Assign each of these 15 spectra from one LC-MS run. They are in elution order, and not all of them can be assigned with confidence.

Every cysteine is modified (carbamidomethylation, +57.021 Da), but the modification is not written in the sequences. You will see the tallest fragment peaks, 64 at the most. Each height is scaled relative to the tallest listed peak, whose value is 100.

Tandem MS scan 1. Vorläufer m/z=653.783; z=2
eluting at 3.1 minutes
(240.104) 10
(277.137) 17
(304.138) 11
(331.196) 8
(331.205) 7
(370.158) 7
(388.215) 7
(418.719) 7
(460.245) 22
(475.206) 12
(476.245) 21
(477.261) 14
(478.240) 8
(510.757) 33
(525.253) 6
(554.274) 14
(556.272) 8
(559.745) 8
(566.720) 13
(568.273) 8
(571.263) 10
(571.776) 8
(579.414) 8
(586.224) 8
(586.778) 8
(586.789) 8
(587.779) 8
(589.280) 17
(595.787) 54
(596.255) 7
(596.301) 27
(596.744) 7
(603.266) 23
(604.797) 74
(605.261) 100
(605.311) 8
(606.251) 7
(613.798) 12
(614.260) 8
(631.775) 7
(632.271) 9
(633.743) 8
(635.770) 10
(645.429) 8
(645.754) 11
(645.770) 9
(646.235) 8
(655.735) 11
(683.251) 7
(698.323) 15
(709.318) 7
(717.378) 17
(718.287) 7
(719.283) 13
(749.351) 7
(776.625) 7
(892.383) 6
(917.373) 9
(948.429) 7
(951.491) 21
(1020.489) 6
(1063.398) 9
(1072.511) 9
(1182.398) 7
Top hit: TSS[Phospho]PHKEESPK [almost certain, 99%]
Chemical formula: C51H84N15O23P; Calculated monoisotopic mass: 1305.5602 Da; Backbone bonds with an ion: 8 of 10; Order not shown by the fragments: P4-H5, P10-K11
Fragment annotation: y3 = 331.196, y7-18^2 = 418.719, y4 = 460.245, y8^2 = 476.245, y9-98^2 = 510.757, y10-98^2 = 554.274, y9^2 = 559.745, y5-18 = 571.263, y5 = 589.280, y10^2 = 603.266, precursor-98^2 = 604.797, y6 = 717.378, b6 = 718.287, b7-98 = 749.351, y8 = 951.491, b9 = 1063.398

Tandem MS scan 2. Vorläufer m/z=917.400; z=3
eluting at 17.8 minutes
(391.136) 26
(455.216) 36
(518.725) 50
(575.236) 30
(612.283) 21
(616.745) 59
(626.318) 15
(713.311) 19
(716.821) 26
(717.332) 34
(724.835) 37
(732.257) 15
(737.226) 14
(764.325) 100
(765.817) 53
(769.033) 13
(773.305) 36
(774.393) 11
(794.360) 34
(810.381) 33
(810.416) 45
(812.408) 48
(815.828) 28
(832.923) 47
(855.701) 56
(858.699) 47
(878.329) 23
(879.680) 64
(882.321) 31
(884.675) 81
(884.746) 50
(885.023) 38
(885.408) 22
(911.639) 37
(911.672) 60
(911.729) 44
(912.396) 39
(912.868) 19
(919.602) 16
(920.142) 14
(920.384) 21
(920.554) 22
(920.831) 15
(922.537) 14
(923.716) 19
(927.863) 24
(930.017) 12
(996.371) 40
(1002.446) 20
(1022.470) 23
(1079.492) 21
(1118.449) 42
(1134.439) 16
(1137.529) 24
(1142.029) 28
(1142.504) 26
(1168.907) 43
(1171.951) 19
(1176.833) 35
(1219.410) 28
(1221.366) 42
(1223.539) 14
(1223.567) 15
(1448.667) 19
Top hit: S[Phospho]RGSGHSQEQPAPQPSGGDPSPPQER [about even, 40%]; SRGS[Phospho]GHSQEQPAPQPSGGDPSPPQER [less likely, 10%]; SRGSGHS[Phospho]QEQPAPQPSGGDPSPPQER [less likely, 10%]
The peaks do not settle the modification site.
Fragment annotation (best match): b10-98^2 = 518.725, y12^2 = 612.283, y5 = 626.318, y14^2 = 724.835, b7-17 = 732.257, b14^2 = 764.325, y7 = 810.416, precursor-98^3 = 884.746, precursor-17^3 = 911.729, y10-17 = 1022.470, b10 = 1134.439, y22^2 = 1142.029, y12 = 1223.567, y14 = 1448.667

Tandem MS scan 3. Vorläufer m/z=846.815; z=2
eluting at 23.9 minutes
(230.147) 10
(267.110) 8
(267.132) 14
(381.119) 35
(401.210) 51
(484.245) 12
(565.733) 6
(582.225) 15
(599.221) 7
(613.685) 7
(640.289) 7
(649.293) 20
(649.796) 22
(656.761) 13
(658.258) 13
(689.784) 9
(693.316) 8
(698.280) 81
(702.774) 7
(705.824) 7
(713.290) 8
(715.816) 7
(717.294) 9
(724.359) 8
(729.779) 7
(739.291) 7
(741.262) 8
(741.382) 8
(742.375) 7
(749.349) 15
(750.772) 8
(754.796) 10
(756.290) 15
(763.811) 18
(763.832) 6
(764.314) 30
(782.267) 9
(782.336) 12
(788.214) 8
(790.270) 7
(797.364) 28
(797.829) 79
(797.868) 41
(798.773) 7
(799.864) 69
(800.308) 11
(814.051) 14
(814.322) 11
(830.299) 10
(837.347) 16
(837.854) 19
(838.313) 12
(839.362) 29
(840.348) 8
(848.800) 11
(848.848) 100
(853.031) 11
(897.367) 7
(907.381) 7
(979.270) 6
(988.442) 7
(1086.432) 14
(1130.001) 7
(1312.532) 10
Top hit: AQT[Phospho]PESCGSLT[Phospho]PER [almost certain, 99%]
Chemical formula: C61H103N19O31P2S; Calculated monoisotopic mass: 1691.6263 Da; Backbone bonds with an ion: 6 of 13; Order not shown by the fragments: A1-T3, P4-E5, S6-C7, S9-L10, P12-R14
Fragment annotation: b3 = 381.119, y3 = 401.210, y4-98 = 484.245, y4 = 582.225, y10-18^2 = 599.221, y11^2 = 656.761, y12-98^2 = 698.280, y7-98 = 741.382, b7-98 = 756.290, y6 = 782.336, precursor-98^2 = 797.829, precursor-17^2 = 838.313, y7 = 839.362, y9-98 = 988.442, y9 = 1086.432, y11 = 1312.532

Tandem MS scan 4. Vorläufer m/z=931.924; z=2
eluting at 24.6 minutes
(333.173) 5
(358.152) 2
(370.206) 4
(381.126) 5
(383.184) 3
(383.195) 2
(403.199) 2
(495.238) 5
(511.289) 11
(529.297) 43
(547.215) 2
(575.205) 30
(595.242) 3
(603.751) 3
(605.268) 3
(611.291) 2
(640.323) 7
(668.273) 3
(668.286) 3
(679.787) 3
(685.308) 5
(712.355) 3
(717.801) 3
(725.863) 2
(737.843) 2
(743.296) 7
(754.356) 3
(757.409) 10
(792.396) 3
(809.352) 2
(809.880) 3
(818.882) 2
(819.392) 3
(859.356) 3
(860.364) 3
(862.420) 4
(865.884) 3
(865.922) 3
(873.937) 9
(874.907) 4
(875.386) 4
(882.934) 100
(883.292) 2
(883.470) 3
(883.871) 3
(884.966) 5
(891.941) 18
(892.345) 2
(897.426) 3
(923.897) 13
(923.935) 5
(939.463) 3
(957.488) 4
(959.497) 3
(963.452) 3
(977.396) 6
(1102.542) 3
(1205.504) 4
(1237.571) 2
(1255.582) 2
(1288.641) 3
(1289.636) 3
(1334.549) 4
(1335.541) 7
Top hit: RGS[Phospho]GHPAYAEVEPVGEK [almost certain, 99%]
Chemical formula: C77H120N23O29P; Calculated monoisotopic mass: 1861.8360 Da; Backbone bonds with an ion: 9 of 16; Order not shown by the fragments: R1-S3, G4-H5, P6-A7, P13-V14, G15-K17
Fragment annotation: y3 = 333.173, b3 = 381.126, int(PAYA) = 403.199, y5-18 = 511.289, y5 = 529.297, a5 = 547.215, b5 = 575.205, y6-18 = 640.323, b7 = 743.296, y7 = 757.409, b16-98^2 = 809.880, precursor-98^2 = 882.934, y9 = 957.488, b9 = 977.396, y10-18 = 1102.542, b11 = 1205.504, y12 = 1288.641, y12 isotope = 1289.636, b12 = 1334.549

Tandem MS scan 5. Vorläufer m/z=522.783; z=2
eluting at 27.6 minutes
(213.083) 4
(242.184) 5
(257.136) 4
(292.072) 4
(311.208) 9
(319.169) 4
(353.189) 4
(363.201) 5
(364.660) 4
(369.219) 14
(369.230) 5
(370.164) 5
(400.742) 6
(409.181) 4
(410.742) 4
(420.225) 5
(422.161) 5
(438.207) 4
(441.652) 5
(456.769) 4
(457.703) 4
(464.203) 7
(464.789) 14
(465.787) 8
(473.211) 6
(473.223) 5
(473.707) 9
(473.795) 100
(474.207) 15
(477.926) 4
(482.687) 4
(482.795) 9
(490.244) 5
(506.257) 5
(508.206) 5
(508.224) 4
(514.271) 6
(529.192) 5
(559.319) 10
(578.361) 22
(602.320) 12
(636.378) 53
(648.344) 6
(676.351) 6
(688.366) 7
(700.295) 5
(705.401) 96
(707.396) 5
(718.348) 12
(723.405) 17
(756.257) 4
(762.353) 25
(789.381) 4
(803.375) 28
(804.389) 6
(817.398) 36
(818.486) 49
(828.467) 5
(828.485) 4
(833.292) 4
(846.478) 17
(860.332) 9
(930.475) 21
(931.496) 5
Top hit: KLS[Phospho]GPLPPR [almost certain, 98%]
Chemical formula: C44H78N13O14P; Calculated monoisotopic mass: 1043.5529 Da; Backbone bonds with an ion: 3 of 8; Order not shown by the fragments: K1-L2, G4-L6, P7-R9
Fragment annotation: b2 = 242.184, b3-98 = 311.208, y3 = 369.219, b3 = 409.181, precursor-98^2 = 473.795, precursor-17^2 = 514.271, b6-98 = 578.361, y6 = 636.378, y7-98 = 705.401, y7 = 803.375, y8-98 = 818.486

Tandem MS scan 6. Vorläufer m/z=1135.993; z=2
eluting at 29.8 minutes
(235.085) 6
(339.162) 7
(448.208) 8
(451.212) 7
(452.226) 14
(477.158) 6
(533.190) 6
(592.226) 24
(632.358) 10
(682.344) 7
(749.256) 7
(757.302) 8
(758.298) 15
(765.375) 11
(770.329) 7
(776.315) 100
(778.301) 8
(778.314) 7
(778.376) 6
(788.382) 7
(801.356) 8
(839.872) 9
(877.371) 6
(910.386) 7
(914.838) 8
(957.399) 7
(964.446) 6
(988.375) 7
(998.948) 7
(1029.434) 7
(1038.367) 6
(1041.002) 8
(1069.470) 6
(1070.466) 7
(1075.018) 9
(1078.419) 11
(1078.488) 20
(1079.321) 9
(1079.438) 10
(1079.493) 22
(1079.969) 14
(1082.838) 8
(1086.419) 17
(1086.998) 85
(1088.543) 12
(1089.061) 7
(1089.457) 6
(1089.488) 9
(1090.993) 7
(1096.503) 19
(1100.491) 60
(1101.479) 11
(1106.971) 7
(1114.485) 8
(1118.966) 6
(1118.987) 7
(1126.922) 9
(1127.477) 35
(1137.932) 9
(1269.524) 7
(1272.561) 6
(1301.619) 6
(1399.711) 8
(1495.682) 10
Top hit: NHLSPQQGGAT[Phospho]PQVPSPCCR [about even, 40%]; NHLS[Phospho]PQQGGATPQVPSPCCR [less likely, 20%]
The peaks do not settle the modification site.
Fragment annotation (best match): b2-17 = 235.085, b4 = 452.226, y4 = 592.226, y6-18 = 758.298, y6 = 776.315, b7-17 = 788.382, y16^2 = 910.386, y19-17^2 = 1070.466, precursor-98^2 = 1086.998, y9 = 1100.491, precursor-17^2 = 1127.477, b14 = 1495.682

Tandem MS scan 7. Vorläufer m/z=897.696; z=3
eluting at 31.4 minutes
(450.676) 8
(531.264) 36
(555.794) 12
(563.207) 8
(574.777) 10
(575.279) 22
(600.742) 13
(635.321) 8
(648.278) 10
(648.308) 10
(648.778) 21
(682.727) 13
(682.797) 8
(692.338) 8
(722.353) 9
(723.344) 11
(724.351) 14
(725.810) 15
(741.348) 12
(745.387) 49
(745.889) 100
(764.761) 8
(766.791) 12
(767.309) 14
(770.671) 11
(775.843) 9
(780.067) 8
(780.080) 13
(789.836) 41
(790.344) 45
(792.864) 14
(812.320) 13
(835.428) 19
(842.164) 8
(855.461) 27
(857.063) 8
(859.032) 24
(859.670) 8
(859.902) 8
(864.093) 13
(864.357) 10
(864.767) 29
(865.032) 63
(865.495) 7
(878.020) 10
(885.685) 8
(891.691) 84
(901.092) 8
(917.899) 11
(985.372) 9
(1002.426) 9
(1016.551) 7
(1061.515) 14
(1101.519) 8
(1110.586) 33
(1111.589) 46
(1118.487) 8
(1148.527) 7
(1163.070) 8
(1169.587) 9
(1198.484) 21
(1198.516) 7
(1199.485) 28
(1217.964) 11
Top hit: EKTYS[Phospho]ECEDGTYSPEISWHHR [about even, 40%]; EKT[Phospho]YSECEDGTYSPEISWHHR [less likely, 30%]; EKTY[Phospho]SECEDGTYSPEISWHHR [less likely, 20%]
The peaks do not settle the modification site.
Fragment annotation (best match): y8^2 = 531.264, y9^2 = 574.777, y4 = 635.321, y5 = 722.353, b13-98^2 = 766.791, y13^2 = 792.864, y6 = 835.428, precursor-98^3 = 865.032, precursor-18^3 = 891.691, b16^2 = 985.372, y8 = 1061.515

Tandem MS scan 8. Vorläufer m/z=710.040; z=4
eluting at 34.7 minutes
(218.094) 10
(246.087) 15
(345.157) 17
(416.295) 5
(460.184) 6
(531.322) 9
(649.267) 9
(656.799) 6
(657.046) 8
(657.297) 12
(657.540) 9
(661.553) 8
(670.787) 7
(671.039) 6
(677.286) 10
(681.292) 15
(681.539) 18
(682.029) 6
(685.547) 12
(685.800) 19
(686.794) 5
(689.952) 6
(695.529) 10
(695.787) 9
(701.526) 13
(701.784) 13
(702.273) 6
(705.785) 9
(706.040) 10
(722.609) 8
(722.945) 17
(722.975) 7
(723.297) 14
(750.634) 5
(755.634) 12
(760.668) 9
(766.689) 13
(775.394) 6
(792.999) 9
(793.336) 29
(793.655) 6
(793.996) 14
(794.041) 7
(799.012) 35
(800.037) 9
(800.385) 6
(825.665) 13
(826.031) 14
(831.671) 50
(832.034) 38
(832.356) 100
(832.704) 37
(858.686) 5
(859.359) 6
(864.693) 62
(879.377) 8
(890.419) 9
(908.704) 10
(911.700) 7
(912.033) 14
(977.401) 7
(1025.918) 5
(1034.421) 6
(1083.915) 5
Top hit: NMVDLVNTHHLHS[Phospho]S[Phospho]SDDEDDRLK [less likely, 25%]; NMVDLVNTHHLHS[Phospho]SS[Phospho]DDEDDRLK [less likely, 20%]; NMVDLVNTHHLHSS[Phospho]S[Phospho]DDEDDRLK [less likely, 15%]; NMVDLVNT[Phospho]HHLHS[Phospho]SSDDEDDRLK [less likely, 10%]
The peaks do not settle the modification site.
Fragment annotation (best match): a2 = 218.094, b2 = 246.087, b3 = 345.157, y3 = 416.295, b4 = 460.184, y4 = 531.322, precursor-98^4 = 685.547, precursor-98^4 isotope = 685.800, precursor-17^4 = 705.785, precursor-17^4 isotope = 706.040, y17^3 = 722.609, y17^3 isotope = 722.945, y18^3 = 755.634, y6 = 775.394, y19^3 = 793.336, y20^3 = 831.671, y21^3 = 864.693, y7 = 890.419, y16-98^2 = 977.401, y17-98^2 = 1034.421

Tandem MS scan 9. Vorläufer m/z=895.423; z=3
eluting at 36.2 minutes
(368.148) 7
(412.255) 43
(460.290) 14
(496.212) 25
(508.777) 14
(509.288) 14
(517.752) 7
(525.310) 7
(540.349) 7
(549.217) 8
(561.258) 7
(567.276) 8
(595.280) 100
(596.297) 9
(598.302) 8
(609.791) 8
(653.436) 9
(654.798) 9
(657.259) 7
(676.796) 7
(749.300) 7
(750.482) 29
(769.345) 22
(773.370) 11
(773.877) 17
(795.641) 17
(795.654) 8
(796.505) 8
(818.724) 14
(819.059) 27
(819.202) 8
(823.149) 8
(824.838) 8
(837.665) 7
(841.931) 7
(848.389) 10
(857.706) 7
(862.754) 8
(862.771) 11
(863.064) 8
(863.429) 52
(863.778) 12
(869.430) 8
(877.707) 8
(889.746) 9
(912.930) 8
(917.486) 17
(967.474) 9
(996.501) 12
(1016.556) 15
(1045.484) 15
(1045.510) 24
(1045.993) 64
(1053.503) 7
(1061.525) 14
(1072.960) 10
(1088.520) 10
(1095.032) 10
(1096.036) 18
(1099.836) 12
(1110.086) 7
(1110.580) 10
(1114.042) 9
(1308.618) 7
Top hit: TEHQVPSSVSSPDDAMVS[Phospho]PLKPAPK [highly likely, 90%]
Chemical formula: C112H183N30O42PS; Calculated monoisotopic mass: 2683.2564 Da; Backbone bonds with an ion: 11 of 24; Order not shown by the fragments: T1-E2, H3-Q4, P6-S11, P12-A15, P22-K25
Fragment annotation: y4 = 412.255, b4 = 496.212, y9^2 = 508.777, b10-18^2 = 517.752, y10-98^2 = 525.310, y5 = 540.349, b11-18^2 = 561.258, b5 = 595.280, b12-18^2 = 609.791, y6 = 653.436, y7 = 750.482, b15^2 = 769.345, y14^2 = 773.370, y14^2 isotope = 773.877, y23^3 = 818.724, y23^3 isotope = 819.059, b8-18 = 848.389, precursor-98^3 = 862.771, precursor-17^3 = 889.746, y8 = 917.486, y20-98^2 = 996.501, y9 = 1016.556, y20^2 = 1045.510, b20^2 = 1072.960, y21^2 = 1095.032, y22-98^2 = 1110.086, y22-98^2 isotope = 1110.580

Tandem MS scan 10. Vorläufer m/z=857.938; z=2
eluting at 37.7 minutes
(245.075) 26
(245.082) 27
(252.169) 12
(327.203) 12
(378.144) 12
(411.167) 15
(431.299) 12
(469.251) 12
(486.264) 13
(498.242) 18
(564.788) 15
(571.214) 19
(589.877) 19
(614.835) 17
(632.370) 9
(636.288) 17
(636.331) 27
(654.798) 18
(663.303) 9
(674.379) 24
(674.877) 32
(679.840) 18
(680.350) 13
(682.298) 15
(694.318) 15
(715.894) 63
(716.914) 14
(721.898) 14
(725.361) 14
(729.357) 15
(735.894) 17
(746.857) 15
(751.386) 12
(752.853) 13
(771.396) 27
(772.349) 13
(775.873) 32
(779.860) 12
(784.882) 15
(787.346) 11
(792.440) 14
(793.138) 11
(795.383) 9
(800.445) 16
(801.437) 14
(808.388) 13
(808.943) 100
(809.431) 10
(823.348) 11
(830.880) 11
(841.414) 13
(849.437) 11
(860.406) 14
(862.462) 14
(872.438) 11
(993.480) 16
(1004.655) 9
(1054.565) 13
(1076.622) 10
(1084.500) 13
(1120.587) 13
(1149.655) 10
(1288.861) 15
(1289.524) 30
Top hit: SVT[Phospho]PTKEFLKDEIK [highly likely, 90%]; S[Phospho]VTPTKEFLKDEIK [less likely, 10%]
The peaks do not settle the modification site.
Chemical formula: C74H124N17O27P; Calculated monoisotopic mass: 1713.8590 Da; Backbone bonds with an ion: 6 of 13; Order not shown by the fragments: S1-T3, P4-T5, F8-L9, K10-I13
Fragment annotation (best match): int(PTK) = 327.203, int(VT[Phospho]P) = 378.144, y4-18 = 486.264, b11-98^2 = 614.835, y5 = 632.370, y11^2 = 674.379, y11^2 isotope = 674.877, b6 = 694.318, y12-98^2 = 715.894, b13-98^2 = 735.894, b13-18^2 = 775.873, b13^2 = 784.882, precursor-98^2 = 808.943, b7 = 823.348, precursor-17^2 = 849.437, b8-98 = 872.438, y9 = 1149.655

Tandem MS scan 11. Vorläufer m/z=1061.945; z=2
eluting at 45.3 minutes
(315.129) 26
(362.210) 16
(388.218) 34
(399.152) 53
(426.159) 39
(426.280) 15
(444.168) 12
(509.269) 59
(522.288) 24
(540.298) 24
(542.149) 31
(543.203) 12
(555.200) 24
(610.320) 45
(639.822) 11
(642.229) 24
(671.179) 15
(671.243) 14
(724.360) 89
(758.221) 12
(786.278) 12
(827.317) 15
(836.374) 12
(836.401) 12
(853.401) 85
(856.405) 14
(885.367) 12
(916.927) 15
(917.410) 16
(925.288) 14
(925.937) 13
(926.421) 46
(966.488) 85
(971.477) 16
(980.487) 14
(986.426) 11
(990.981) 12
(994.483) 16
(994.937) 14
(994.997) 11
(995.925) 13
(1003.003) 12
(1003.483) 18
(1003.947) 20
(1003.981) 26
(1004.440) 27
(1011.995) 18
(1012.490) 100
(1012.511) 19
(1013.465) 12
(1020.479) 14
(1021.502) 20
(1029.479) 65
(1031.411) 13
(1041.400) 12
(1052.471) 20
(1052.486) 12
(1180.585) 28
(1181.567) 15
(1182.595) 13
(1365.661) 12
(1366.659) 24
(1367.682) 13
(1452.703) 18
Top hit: SSS[Phospho]AEESGQDVLENTFSQK [about even, 55%]; SS[Phospho]SAEESGQDVLENTFSQK [less likely, 30%]; S[Phospho]SSAEESGQDVLENTFSQK [less likely, 10%]
The peaks do not settle the modification site.
Fragment annotation (best match): b4-98 = 315.129, y3 = 362.210, b5-98 = 444.168, y4 = 509.269, b5 = 542.149, y5 = 610.320, b6 = 671.179, y6 = 724.360, b7 = 758.221, y7-17 = 836.374, y7 = 853.401, b9-18 = 925.288, y17-98^2 = 925.937, y8 = 966.488, y10 = 1180.585, y12 = 1365.661, y13 = 1452.703

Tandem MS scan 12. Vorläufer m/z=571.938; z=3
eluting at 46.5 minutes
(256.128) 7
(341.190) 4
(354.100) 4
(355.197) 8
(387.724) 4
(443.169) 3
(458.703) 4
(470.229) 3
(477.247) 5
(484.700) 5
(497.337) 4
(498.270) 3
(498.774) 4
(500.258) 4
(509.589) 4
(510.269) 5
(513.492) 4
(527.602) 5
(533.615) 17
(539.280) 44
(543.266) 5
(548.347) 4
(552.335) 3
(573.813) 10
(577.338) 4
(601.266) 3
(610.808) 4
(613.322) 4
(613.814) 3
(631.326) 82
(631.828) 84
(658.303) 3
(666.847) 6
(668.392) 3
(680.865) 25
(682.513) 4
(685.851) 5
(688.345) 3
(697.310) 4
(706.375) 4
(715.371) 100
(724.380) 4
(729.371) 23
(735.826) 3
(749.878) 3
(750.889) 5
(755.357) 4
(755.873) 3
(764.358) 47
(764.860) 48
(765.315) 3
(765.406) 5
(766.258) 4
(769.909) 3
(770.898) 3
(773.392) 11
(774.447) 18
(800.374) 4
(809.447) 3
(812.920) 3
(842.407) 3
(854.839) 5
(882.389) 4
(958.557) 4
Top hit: SVS[Phospho]VDESRPELIFR [highly likely, 90%]
Chemical formula: C71H117N20O27P; Calculated monoisotopic mass: 1712.8135 Da; Backbone bonds with an ion: 6 of 13; Order not shown by the fragments: S1-V2, E6-R8, P9-E10, L11-R14
Fragment annotation: b3-98 = 256.128, int(SRP) = 341.190, b3 = 354.100, b4-98 = 355.197, y6^2 = 387.724, b5-98 = 470.229, precursor-98^3 = 539.280, y4 = 548.347, y9^2 = 573.813, y10^2 = 631.326, y10^2 isotope = 631.828, y11^2 = 680.865, y12-98^2 = 715.371, y12-18^2 = 755.357, y12^2 = 764.358, y12^2 isotope = 764.860, b7-18 = 766.258, y6 = 774.447, b8-98 = 842.407

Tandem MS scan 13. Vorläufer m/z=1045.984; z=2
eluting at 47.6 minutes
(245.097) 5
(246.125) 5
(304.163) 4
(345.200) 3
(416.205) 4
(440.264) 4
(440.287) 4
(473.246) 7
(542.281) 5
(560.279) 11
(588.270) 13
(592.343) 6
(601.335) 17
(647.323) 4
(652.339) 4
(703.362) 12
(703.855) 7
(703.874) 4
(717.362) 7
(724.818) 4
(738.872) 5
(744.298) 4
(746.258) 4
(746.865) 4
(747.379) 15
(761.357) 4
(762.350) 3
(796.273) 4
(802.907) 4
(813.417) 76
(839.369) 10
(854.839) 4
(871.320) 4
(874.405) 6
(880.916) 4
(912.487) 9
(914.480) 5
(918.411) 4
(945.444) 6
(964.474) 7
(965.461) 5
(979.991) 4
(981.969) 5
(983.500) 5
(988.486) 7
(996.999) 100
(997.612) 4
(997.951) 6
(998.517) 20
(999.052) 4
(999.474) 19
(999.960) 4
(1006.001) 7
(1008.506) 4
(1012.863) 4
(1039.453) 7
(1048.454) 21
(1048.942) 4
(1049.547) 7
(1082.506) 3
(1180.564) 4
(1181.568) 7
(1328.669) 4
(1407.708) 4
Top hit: GSGGLFS[Phospho]PSTAHVPDGALGQR [highly likely, 85%]
Chemical formula: C86H136N27O32P; Calculated monoisotopic mass: 2089.9582 Da; Backbone bonds with an ion: 6 of 20; Order not shown by the fragments: G1-G3, G4-S7, P8-A11, P14-D15, G16-R21
Fragment annotation: b7-98 = 588.270, y6 = 601.335, y14^2 = 703.362, y8 = 813.417, y9 = 912.487, y18^2 = 945.444, precursor-98^2 = 996.999, y10 = 1049.547, b13-98 = 1180.564

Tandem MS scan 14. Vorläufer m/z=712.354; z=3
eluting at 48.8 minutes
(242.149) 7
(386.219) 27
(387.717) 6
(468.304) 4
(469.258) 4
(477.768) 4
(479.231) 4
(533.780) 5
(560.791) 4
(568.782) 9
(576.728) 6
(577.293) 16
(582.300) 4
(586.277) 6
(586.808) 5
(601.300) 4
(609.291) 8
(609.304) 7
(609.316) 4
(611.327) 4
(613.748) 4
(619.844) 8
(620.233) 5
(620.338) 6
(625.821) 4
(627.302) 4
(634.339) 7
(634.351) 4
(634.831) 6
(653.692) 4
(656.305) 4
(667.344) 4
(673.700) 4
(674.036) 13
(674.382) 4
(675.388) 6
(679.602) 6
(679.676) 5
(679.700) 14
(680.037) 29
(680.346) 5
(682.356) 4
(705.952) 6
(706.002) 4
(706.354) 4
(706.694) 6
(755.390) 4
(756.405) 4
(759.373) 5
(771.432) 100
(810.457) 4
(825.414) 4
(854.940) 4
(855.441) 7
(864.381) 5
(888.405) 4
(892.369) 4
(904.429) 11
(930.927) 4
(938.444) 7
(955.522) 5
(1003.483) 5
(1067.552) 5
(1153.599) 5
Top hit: SLKPGALSNS[Phospho]ESIPTIDGLR [less likely, 35%]; SLKPGALS[Phospho]NSESIPTIDGLR [less likely, 25%]; SLKPGALSNSES[Phospho]IPTIDGLR [less likely, 15%]; S[Phospho]LKPGALSNSESIPTIDGLR [less likely, 10%]
The peaks do not settle the modification site.
Fragment annotation (best match): b5^2 = 242.149, y7^2 = 386.219, b10-98^2 = 469.258, y9-17^2 = 477.768, b11-98^2 = 533.780, b12-98^2 = 577.293, y6 = 674.382, precursor-98^3 = 679.700, precursor-98^3 isotope = 680.037, b14-98^2 = 682.356, precursor-18^3 = 706.354, precursor-17^3 = 706.694, y7 = 771.432, y17-98^2 = 854.940, y17-98^2 isotope = 855.441, b12-98 = 1153.599

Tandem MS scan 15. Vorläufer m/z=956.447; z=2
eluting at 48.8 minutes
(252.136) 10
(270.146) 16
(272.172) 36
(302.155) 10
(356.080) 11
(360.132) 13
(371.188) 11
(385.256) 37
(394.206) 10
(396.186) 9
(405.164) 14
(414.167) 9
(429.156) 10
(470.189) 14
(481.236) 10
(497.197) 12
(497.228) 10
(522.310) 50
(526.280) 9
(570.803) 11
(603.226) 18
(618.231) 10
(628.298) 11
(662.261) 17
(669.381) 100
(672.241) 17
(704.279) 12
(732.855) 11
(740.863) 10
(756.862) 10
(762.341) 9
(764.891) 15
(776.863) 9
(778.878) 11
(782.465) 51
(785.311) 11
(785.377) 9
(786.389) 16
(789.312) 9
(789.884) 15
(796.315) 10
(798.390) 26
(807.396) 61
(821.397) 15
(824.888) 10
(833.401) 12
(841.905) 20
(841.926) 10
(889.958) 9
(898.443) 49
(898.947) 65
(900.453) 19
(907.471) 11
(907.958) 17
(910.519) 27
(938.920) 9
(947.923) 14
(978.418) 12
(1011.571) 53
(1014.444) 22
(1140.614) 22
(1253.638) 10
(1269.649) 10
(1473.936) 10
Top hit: LSSTSS[Phospho]EETQLFHIPR [about even, 45%]; LSSTS[Phospho]SEETQLFHIPR [less likely, 35%]; LSS[Phospho]TSSEETQLFHIPR [less likely, 10%]; LSST[Phospho]SSEETQLFHIPR [less likely, 5%]
The peaks do not settle the modification site.
Fragment annotation (best match): b3-18 = 270.146, y2 = 272.172, b4-18 = 371.188, y3 = 385.256, y4 = 522.310, y9^2 = 570.803, y5 = 669.381, y12^2 = 762.341, y6 = 782.465, y14-98^2 = 807.396, precursor-98^2 = 907.471, y7 = 910.519, precursor-17^2 = 947.923, y8 = 1011.571, y9 = 1140.614, y10 = 1269.649

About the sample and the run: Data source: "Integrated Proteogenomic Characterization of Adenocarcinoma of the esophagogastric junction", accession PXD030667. The sample derives from Homo sapiens. Tissue ground in liquid nitrogen, Triton X-100 lysis, TCA precipitation, trypsin digestion; IMAC phosphopeptide enrichment for phosphoproteome; nanoElute nanoLC on 25 cm C18 column, timsTOF Pro in PASEF mode. Cleavage enzyme: trypsin.